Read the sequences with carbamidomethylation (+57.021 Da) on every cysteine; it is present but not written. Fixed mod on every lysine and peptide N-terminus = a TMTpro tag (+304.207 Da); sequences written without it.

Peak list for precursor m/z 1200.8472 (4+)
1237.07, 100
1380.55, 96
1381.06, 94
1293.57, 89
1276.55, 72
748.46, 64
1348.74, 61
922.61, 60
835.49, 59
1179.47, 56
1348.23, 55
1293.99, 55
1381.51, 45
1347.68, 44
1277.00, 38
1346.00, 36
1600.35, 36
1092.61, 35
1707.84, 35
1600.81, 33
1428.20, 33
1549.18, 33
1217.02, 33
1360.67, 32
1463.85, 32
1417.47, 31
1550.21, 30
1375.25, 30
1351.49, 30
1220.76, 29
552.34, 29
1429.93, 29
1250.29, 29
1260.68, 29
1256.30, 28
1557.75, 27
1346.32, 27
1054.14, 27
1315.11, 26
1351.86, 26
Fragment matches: 552.34 -> y2 | 748.46 -> y4 | 835.49 -> y5 | 922.61 -> y6 | 1092.61 -> y8 | 1220.76 -> y9 | 1217.02 -> y19++ | 1707.84 -> y28++ | 1360.67 -> b22++ | 1237.07 -> b30+++ | 1256.30 -> b31+++ | 1293.57 -> b32+++ | 1315.11 -> y21-H2O++ | 1351.49 -> b22-H2O++ or b34+++ | 1600.81 -> b12 or y26++
Proposed sequence: DNTYSLSSTLTLSSTDYQSHN(+0.98)VYACEVTHQGLSSPVTK, very weak, 30%; or DN(+0.98)TYSLSSTLTLSSTDYQSHNVYACEVTHQGLSSPVTK, very weak, 20%; or DNTYSLSSTLTLSSTDYQSHNVYACEVTHQGLSSPVTK via the M+1 peak, very weak, 15%; or DNTYSLSSTLTLSSTDYQ(+0.98)SHNVYACEVTHQGLSSPVTK, very weak, 15%
Neutral mass: 4799.360 Da

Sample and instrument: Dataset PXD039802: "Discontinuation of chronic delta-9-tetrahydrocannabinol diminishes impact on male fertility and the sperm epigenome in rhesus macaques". This sample is of Macaca mulatta origin. The peptides come from proteins digested with trypsin. The instrument in this experiment was Orbitrap Fusion. Fragments were measured at unit resolution, so match them within 0.5 m/z.